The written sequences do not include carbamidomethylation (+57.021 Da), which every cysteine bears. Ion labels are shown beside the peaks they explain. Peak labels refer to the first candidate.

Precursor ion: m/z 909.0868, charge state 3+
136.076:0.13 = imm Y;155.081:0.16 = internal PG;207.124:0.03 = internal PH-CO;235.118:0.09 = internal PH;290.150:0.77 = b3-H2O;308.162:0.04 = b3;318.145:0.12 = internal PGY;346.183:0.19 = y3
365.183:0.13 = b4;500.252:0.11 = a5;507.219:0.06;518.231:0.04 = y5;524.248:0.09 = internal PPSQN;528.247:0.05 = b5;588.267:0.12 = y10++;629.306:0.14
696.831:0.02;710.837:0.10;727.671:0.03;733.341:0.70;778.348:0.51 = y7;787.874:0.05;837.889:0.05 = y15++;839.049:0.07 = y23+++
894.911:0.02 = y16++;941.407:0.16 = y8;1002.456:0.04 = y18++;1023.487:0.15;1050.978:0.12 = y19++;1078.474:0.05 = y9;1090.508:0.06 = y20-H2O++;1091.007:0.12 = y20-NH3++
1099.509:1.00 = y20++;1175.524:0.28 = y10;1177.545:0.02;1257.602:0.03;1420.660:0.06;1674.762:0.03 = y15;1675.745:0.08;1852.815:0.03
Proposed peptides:
#1 [Gln->pyro-Glu]-QVPGYPPSQNPGMTLPHYPYGDGNR (prob. 99%)
Modifications: cyclisation to pyroglutamate on the N-terminus
Chemical formula: C122H173N33O37S
Calculated monoisotopic mass: 2724.2391 Da
Backbone bonds with an ion: 14 of 24
Stretches of unproven order: Q1-V2, S8-Q9, P11-L15, P19-Y20, G21-D22, G23-R25

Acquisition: Material from Homo sapiens was analysed. Ions fragmented via HCD.